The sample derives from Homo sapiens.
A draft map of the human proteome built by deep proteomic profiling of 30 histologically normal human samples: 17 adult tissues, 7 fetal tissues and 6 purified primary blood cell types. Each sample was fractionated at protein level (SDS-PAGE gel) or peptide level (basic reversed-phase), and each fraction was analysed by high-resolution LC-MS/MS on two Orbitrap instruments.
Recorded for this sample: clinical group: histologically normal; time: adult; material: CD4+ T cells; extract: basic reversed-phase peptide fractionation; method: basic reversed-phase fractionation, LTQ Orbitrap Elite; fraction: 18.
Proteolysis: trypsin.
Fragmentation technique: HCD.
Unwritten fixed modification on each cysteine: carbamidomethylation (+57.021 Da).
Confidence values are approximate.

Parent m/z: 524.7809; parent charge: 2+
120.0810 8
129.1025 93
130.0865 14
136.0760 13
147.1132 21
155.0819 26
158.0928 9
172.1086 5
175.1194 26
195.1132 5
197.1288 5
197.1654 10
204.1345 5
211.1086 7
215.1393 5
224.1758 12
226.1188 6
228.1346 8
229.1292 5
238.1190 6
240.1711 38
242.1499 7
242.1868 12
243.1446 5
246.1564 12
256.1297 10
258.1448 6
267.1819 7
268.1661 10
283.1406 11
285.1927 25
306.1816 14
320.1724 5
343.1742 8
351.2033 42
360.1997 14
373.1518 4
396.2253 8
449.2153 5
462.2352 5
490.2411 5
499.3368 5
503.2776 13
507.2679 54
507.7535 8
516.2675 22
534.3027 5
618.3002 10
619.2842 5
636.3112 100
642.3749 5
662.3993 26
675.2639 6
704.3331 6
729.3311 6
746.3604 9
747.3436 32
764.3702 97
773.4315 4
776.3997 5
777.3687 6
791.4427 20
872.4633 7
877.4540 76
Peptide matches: {"(+43.01)-KLQEFNAR": "99%"}
Modifications: carbamylation on the N-terminus; Molecular formula: C45H73N15O14; Monoisotopic mass: 1047.5461 Da; Precursor error: +1.1 ppm; Share of listed intensity explained: 52%; Cleavages seen: 7 of 7; Precursor neutral mass: 1047.547 Da; Order not shown by the fragments: none
Identified fragments: 636.3112 y5, 764.3702 y6, 877.4540 y7, 507.2679 y4, 747.3436 y6-NH3, 175.1194 y1, 285.1927 b2, 516.2675 p-NH3²⁺, 360.1997 y3, 246.1564 y2, 618.3002 y5-H2O, 268.1661 b2-NH3, 746.3604 y6-H2O, 158.0928 y1-NH3, 396.2253 b3-NH3, 343.1742 y3-NH3, 120.0810 F immonium, 267.1819 b2-H2O, 242.1499 internal LQ, 619.2842 y5-NH3, 172.1086 b1, 229.1292 y2-NH3, 490.2411 y4-NH3